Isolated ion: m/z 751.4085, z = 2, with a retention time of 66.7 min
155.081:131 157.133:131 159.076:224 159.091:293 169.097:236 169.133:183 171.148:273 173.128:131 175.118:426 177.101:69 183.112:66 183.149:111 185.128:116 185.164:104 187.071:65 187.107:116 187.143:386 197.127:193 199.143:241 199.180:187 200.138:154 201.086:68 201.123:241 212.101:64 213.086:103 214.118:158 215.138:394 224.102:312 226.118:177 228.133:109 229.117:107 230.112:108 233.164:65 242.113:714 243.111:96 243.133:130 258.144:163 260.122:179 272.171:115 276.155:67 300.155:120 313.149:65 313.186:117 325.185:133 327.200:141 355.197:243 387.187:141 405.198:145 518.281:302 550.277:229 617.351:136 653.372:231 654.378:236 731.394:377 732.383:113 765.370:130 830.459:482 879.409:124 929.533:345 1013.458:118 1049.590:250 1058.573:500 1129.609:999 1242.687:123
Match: ASTIAQ[Deamidated]VVNVLEEK 99%
Mods: deamidation on Q6 | Molecular formula: C65H112N16O24 | Monoisotopic mass: 1500.8035 Da | Error: -0.7 ppm | Matched intensity: 42% | Cleavages seen: 11 of 13 | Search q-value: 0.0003 | Protein: ATP synthase subunit alpha, chloroplastic (atpA, A0T0F1) | Organism: Phaeodactylum tricornutum | Observed mass: 1500.802 Da | Order taken from the database: A1-S2, E13-K14
Peak assignments:
mz,ion
1129.609,y(10)+
242.113,b(3)-H2O+
1058.573,y(9)+
830.459,y(7)+
731.394,y(6)+
929.533,y(8)+
518.281,y(4)+
355.197,b(4)-H2O+
159.076,b(2)+
260.122,b(3)+
258.144,y(2)-H2O+
405.198,y(3)+
327.200,internal NVL
387.187,y(3)-H2O+
617.351,y(5)+
1242.687,y(11)+
300.155,internal AQ[Deamidated]V
313.186,internal VVN
276.155,y(2)+

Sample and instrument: The sample material stems from Phaeodactylum tricornutum. Experimental condition: material: cells. The protein sample was treated with trypsin for digestion. Data acquired on Q Exactive Plus.